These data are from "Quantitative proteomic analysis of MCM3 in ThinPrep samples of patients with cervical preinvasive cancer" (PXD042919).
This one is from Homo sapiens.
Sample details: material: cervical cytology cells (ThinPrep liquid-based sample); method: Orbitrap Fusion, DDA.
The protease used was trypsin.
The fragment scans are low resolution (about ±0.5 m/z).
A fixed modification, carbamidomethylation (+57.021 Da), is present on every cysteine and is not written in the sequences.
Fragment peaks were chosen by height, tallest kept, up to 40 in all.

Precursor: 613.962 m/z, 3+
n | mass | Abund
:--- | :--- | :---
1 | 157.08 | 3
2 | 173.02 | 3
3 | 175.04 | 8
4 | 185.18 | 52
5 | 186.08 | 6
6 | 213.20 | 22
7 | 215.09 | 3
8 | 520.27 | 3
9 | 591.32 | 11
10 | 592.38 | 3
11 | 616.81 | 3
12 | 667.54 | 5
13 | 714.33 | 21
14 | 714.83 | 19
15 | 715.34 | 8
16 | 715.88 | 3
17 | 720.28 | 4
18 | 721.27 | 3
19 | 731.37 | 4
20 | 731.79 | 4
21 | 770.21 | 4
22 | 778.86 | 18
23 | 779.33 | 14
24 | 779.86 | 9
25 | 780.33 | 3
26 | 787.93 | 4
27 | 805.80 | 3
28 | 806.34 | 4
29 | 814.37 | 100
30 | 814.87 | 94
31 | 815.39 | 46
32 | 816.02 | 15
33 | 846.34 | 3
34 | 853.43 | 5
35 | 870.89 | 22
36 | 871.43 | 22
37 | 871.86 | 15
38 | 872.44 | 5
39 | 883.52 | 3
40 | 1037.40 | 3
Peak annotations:
175.04 y1+ +R
520.27 y4+ +MAE[+14.0157]
591.32 y5+ +A
720.28 y6+ +E
883.52 y7+ +Y
714.33 y11++
778.86 y12++ +E
814.37 y13++ +A
870.89 y14++ +L
213.20 b2+ +VL
157.08 y1-H2O+
185.18 a2+
592.38 y5+ isotope
Peptide matches:
1. VLAEMREQYEAMAE[+14.0157]R | fairly high
Formula: C77H126N22O26S2
Calculated monoisotopic mass: 1838.8655 Da
Matched intensity: 47%
Cleavages seen: 9 of 14
Source protein: Keratin, type I cytoskeletal 13 (KRT13, P13646)
Position in protein: 273-287
Species: Homo sapiens
Precursor neutral mass: 1838.864 Da